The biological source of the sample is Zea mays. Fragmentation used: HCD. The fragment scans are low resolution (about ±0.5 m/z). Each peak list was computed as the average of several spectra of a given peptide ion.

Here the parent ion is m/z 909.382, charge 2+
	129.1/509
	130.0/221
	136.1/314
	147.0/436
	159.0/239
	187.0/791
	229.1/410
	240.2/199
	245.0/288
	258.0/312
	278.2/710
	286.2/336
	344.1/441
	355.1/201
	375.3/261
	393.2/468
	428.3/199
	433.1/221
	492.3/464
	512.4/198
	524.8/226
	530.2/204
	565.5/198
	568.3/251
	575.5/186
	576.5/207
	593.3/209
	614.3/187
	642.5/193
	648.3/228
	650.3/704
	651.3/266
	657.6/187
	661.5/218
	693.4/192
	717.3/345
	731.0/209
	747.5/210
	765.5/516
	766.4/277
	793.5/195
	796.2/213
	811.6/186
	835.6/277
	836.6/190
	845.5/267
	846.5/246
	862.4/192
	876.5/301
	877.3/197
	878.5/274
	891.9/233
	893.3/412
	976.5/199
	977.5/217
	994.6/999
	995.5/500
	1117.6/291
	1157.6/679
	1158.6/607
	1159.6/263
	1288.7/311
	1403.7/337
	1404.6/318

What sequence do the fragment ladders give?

In neutral form, the 2+ precursor at m/z 909.382 has a mass of 1816.749 Da.

y-ion ladder, read starting at the C-terminus, from H2O plus a proton (19.018):
y1 147.0: +128.0 = K/Q
y2 278.2: +131.2 = M
y3 393.2: +115.0 = D
y4 492.3: +99.1 = V
y5 593.3: +101.0 = T
y6 650.3: +57.0 = G
y7 765.5: +115.2 = D
y8 893.3: +127.8 = K/Q
y9 994.6: +101.3 = T
y10 1157.6: +163.0 = Y
y11 1288.7: +131.1 = M
y12 1403.7: +115.0 = D
Beyond the last y ion, up to the whole peptide (MH+): 414.1 = unidentified residues

b series, read from the N-terminus, starting from a proton (1.007):
b 187.0: +186.0 = a gap consistent with W, or A + D, or E + G, or S + V
b 286.2: +99.2 = V
b 530.2: +244.0 = a gap consistent with D + E, or F + P, or L/I + M, or M(+15.99) + P
b 661.5: +131.3 = M

Given the precursor mass, the b ion at 286.2 and the y ion at 1403.7 break bonds that are 128.9 apart: E

Together the steps give [186.0 Da]VEDMYT(K/Q)DGTVDM(K/Q), with each open stretch written as its mass.

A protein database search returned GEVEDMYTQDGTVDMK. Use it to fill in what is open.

186.0 Da is GE, whose residues add up to 186.064.
Total: 1816.750 Da calculated, 1816.749 Da from the precursor.

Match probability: 99%
Assignments: y1 147.0 | y2 278.2 | y3 393.2 | y4 492.3 | y5 593.3 | y6 650.3 | y7 765.5 | y8 893.3 | y9 994.6 | y10 1157.6 | y11 1288.7 | y12 1403.7 | b2 187.0 | b3 286.2 | b5 530.2 | b6 661.5 | y1-H2O 129.1 | y3-H2O 375.3 | y9-H2O 976.5 | y9-NH3 977.5 | b5-H2O 512.4 | a2 159.0 | a3 258.0 | Imm-Y 136.1 | y6 M+1 651.3 | y7 M+1 766.4 | y9 M+1 995.5 | y10 M+1 1158.6 | y12 M+1 1404.6